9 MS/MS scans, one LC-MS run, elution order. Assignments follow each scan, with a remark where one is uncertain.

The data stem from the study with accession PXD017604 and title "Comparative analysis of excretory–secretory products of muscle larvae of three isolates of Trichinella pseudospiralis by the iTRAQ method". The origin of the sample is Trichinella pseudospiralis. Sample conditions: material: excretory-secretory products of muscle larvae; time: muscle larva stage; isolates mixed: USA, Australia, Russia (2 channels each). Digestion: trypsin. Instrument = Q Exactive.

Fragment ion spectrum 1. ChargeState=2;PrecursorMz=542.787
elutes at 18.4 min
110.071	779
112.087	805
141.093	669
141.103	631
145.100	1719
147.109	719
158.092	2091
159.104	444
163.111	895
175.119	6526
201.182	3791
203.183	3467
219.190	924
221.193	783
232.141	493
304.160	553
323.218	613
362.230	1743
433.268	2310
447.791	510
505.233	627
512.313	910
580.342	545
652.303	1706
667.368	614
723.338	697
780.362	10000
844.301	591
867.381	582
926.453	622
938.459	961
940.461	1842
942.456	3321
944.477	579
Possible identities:
#1 [iTRAQ8plex]-GAFSNER: strong, 90%
PTMs: an iTRAQ 8-plex tag on the N-terminus | Precursor neutral mass: 1083.559 Da | Residues whose order the peaks leave open: none
Interpreted peaks:
175.119  y1
304.160  y2
505.233  y4
652.303  y5
723.338  y6
362.230  b1
433.268  b2
580.342  b3
667.368  b4
158.092  y1-NH3
112.087  R-NH3 immonium

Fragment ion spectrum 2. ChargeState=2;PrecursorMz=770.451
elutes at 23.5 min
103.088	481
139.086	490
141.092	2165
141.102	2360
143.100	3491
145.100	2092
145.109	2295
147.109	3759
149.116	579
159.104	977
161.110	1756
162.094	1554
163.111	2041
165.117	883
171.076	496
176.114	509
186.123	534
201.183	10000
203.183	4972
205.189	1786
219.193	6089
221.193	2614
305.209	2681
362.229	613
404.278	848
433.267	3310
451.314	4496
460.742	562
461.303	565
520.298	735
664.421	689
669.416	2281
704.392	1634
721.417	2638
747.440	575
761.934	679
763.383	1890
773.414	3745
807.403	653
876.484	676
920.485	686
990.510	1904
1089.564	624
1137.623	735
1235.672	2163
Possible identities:
#1 [iTRAQ8plex]-QSENINVK[iTRAQ8plex]: strong, 85%
PTMs: an iTRAQ 8-plex tag on the N-terminus and an iTRAQ 8-plex tag on K8 | Precursor neutral mass: 1538.887 Da | Residues whose order the peaks leave open: E3-N4
Interpreted peaks:
451.314  y1
664.421  y3
433.267  b1
520.298  b2
763.383  b4
990.510  b6
1089.564  b7
761.934  precursor-NH3++
305.209  tag ion

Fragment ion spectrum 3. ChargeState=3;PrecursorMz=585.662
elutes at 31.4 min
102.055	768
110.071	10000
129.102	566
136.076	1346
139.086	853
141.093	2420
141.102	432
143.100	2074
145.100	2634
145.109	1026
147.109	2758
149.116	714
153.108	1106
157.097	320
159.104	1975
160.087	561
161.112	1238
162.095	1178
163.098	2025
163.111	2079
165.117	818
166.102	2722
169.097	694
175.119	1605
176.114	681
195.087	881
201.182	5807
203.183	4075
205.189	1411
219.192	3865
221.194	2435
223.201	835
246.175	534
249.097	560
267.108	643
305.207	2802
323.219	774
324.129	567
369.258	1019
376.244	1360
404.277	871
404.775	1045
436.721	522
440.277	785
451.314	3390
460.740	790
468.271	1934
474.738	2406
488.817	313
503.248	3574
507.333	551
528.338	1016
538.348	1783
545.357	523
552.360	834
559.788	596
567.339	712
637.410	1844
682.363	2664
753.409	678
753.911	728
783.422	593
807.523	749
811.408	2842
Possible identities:
#1 [iTRAQ8plex]-YVDEHGIVSK[iTRAQ8plex]: strong, 90%
PTMs: an iTRAQ 8-plex tag on the N-terminus and an iTRAQ 8-plex tag on K10 | From protein: Bis(5'-adenosyl)-triphosphatase enpp4 (enpp4, A0A0V1G1F7) | Precursor neutral mass: 1753.964 Da | Residues whose order the peaks leave open: none
Interpreted peaks:
451.314  y1
538.348  y2
637.410  y3
807.523  y5
468.271  b1
567.339  b2
682.363  b3
811.408  b4
474.738  b5++
503.248  b6++
559.788  b7++
440.277  a1
324.129  internal EHG
102.055  E immonium
110.071  H immonium
136.076  Y immonium

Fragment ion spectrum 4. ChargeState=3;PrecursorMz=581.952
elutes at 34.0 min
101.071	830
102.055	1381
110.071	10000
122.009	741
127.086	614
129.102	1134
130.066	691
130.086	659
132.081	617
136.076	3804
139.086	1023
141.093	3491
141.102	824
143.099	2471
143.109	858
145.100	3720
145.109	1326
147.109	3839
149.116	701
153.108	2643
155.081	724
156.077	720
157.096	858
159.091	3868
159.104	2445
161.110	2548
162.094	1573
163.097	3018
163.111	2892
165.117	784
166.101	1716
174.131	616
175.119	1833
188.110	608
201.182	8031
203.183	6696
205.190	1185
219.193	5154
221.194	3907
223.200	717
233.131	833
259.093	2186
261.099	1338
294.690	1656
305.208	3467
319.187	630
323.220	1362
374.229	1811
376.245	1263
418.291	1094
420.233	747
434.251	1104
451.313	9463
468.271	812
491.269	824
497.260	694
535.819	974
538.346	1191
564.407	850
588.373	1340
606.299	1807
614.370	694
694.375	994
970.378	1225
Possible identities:
#1 [iTRAQ8plex]-ADDC[Methylthio]TNWHK[iTRAQ8plex]: moderate, 70%
Precursor neutral mass: 1742.834 Da
Interpreted peaks:
451.313  y1
588.373  y2
294.690  y2++
376.245  b1
491.269  b2
606.299  b3
970.378  b6
110.071  H immonium
159.091  W immonium
305.208  tag ion

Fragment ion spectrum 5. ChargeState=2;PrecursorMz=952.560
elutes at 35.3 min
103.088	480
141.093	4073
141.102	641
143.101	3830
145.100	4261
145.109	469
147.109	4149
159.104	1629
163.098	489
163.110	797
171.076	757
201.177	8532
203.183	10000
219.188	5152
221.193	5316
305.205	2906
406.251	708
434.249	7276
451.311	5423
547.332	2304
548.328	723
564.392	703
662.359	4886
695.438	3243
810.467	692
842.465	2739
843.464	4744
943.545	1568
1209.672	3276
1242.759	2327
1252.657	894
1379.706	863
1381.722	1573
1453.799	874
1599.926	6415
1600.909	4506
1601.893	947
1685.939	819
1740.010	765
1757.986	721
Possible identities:
#1 [iTRAQ8plex]-EIDK[iTRAQ8plex]DMLK[iTRAQ8plex]: very strong, 98%
PTMs: an iTRAQ 8-plex tag on the N-terminus, an iTRAQ 8-plex tag on K4 and an iTRAQ 8-plex tag on K8 | Precursor neutral mass: 1903.105 Da | Residues whose order the peaks leave open: none
Interpreted peaks:
451.311  y1
564.392  y2
695.438  y3
810.467  y4
1242.759  y5
434.249  b1
547.332  b2
662.359  b3
1209.672  b5
1453.799  b7
406.251  a1
943.545  precursor-H2O++

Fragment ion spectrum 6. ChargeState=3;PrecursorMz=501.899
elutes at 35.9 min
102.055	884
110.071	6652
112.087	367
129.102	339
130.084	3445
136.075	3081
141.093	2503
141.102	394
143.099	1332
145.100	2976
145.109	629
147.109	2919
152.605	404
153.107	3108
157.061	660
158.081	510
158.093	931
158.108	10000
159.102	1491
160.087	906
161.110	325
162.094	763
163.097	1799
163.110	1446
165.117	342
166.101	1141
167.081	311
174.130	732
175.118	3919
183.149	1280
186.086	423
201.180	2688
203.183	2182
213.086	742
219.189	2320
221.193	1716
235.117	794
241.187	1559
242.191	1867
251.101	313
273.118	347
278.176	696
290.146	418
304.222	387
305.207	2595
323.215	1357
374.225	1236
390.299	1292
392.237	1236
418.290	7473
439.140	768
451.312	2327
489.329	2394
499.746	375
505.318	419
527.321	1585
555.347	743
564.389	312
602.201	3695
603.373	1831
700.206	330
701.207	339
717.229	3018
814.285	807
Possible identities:
#1 [iTRAQ8plex]-IANSPDYC[Methylthio]DR: very strong, 99%
PTMs: an iTRAQ 8-plex tag on the N-terminus and methylthio (MMTS) blocking on C8 | Precursor neutral mass: 1502.675 Da | Residues whose order the peaks leave open: none
Interpreted peaks:
175.118  y1
290.146  y2
439.140  y3
602.201  y4
717.229  y5
814.285  y6
418.290  b1
489.329  b2
603.373  b3
158.093  y1-NH3
273.118  y2-NH3
700.206  y5-NH3
390.299  a1
112.087  R-NH3 immonium
136.075  Y immonium

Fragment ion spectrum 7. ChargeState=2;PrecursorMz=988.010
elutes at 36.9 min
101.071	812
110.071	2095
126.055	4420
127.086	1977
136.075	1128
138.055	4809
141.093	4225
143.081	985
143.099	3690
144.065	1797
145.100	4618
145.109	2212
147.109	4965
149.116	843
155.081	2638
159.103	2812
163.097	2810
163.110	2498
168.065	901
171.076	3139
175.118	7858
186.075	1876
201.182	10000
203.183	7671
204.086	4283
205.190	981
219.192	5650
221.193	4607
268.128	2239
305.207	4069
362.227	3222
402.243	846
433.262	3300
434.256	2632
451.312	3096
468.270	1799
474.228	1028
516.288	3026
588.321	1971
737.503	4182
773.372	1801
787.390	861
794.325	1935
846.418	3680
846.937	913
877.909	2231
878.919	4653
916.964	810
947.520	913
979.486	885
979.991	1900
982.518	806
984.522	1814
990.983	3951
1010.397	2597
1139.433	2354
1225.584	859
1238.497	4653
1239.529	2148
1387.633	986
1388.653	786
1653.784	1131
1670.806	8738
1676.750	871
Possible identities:
#1 [iTRAQ8plex]-K[iTRAQ8plex]VESEC[Methylthio]ENLNR: strong, 90%
PTMs: an iTRAQ 8-plex tag on the N-terminus, an iTRAQ 8-plex tag on K1 and methylthio (MMTS) blocking on C6 | Precursor neutral mass: 1974.005 Da | Residues whose order the peaks leave open: S4-E5, C6-E7, L9-N10
Interpreted peaks:
175.118  y1
402.243  y3
516.288  y4
794.325  y6
1010.397  y8
1139.433  y9
1238.497  y10
737.503  b1
787.390  b8++
979.486  precursor-NH3++
979.991  precursor-NH3++ iso1

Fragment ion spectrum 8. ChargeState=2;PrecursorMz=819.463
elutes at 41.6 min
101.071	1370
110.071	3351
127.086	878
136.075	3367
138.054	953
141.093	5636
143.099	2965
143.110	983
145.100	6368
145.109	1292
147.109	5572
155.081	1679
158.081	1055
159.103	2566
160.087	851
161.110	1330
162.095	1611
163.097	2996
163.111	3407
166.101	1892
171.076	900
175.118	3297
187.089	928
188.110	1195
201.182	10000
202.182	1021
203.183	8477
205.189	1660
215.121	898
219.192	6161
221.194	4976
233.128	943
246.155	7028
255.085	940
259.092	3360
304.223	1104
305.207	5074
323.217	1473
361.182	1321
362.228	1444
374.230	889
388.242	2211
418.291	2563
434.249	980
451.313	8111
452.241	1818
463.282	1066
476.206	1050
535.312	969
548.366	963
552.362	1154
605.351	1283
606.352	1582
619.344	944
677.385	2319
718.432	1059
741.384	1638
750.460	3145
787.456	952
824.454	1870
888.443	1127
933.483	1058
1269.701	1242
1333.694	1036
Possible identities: unassigned
Precursor neutral mass: 1636.911 Da

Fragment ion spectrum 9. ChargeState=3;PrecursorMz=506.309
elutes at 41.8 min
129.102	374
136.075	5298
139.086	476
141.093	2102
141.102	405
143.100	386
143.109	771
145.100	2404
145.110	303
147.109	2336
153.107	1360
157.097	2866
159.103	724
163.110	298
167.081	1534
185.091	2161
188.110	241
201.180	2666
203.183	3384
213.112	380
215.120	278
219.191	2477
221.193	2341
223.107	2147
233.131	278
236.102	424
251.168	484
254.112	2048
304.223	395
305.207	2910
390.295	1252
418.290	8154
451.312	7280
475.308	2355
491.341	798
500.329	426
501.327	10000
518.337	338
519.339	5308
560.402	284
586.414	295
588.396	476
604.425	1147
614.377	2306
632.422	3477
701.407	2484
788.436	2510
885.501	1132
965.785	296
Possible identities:
#1 [iTRAQ8plex]-LTLPSSYK[iTRAQ8plex]: very strong, 99%
PTMs: an iTRAQ 8-plex tag on the N-terminus and an iTRAQ 8-plex tag on K8 | From protein: Alpha-amylase (Amy2, A0A0V1FDS7) | Precursor neutral mass: 1515.905 Da | Residues whose order the peaks leave open: none
Interpreted peaks:
451.312  y1
614.377  y2
701.407  y3
788.436  y4
885.501  y5
418.290  b1
519.339  b2
632.422  b3
501.327  b2-H2O
390.295  a1
491.341  a2
604.425  a3
157.097  internal PS-CO
167.081  internal PS-H2O
185.091  internal PS
136.075  Y immonium
305.207  tag ion